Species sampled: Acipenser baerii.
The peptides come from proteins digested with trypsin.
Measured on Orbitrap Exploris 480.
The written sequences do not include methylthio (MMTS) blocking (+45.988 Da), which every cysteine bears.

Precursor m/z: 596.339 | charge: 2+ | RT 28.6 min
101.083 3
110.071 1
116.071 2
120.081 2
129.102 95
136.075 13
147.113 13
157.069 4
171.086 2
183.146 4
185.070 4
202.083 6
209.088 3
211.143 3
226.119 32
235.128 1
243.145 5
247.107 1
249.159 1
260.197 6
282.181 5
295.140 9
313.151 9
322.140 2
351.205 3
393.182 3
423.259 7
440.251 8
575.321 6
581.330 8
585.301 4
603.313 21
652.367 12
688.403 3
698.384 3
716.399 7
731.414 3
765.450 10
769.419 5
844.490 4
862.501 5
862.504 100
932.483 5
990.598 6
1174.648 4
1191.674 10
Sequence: SNKPLASAYIK - 99%
Modifications: none
Elemental formula: C54H90N14O16
Matched intensity: 76%
Cleavages seen: 9 of 10
Precursor neutral mass: 1190.663 Da
Cleavage: one end was not made by the enzyme
Residues whose order the peaks leave open: S1-N2
Assigned peaks: {"147.113": "y(1)", "260.197": "y(2)", "423.259": "y(3)", "581.330": "y(5)", "652.367": "y(6)", "765.450": "y(7)", "862.504": "y(8)", "990.598": "y(9)", "202.083": "b(2)", "698.384": "b(7)", "769.419": "b(8)", "932.483": "b(9)", "129.102": "y(1)-H2O", "844.490": "y(8)-H2O", "313.151": "b(3)-NH3", "1191.674": "precursor", "211.143": "internal PL", "243.145": "internal NK", "282.181": "internal PLA", "322.140": "internal SAY", "440.251": "internal PLASA", "603.313": "internal PLASAY", "136.075": "Y immonium"}